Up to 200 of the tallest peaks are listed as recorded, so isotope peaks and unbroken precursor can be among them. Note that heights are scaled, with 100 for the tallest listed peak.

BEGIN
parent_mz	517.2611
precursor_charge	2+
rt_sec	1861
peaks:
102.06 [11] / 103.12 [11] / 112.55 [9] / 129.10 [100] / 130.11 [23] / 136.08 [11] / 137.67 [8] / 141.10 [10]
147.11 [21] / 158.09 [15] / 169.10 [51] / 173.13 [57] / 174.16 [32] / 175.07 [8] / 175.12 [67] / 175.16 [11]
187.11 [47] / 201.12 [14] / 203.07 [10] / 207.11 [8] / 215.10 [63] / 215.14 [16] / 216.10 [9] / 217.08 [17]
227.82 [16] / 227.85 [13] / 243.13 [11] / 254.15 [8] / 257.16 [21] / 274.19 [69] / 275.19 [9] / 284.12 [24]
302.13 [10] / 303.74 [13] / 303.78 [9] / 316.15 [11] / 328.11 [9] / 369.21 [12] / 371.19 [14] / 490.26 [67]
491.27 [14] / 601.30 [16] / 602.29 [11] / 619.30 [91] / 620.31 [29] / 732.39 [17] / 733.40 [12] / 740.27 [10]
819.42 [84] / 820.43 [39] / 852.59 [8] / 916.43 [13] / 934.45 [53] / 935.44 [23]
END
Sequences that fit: {"VDSLESEVR": 0.99}
PTMs: none | Calculated monoisotopic mass: 1032.5088 Da | Error: -1.1 ppm | Intensity explained: 66% | Bond coverage: 7 of 8 | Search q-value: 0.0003 | Protein: Sideroflexin-1-3 (Sfxn1-3, Q9VN13) | Protein positions: 294-302 | Neutral mass: 1032.508 Da | Stretches of unproven order: S6-E7
Peaks accounted for:
- imm(E), 102.06
- y1-17, 158.09
- SL-28 internal, 173.13
- DS-28 internal, 175.07
- y1, 175.12
- a2, 187.11
- SL internal, 201.12
- DS internal, 203.07
- b2, 215.10
- LE-28 internal, 215.14
- ES internal, 217.08
- LE internal, 243.13
- y2-17, 257.16
- y2, 274.19
- y2 iso1, 275.19
- b3-18, 284.12
- b3, 302.13
- y4, 490.26
- y4 iso1, 491.27
- y5-18, 601.30
- y5, 619.30
- y5 iso1, 620.31
- y6, 732.39
- y6 iso1, 733.40
- y7, 819.42
- y7 iso1, 820.43
- y8-18, 916.43
- y8, 934.45

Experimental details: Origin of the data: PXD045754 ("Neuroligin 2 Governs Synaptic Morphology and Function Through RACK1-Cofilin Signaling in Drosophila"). Organism(s): Drosophila melanogaster. Recorded for this sample: extract: affinity pull-down. Digestion of the proteins employed trypsin. Run on Q Exactive, fragmented with HCD.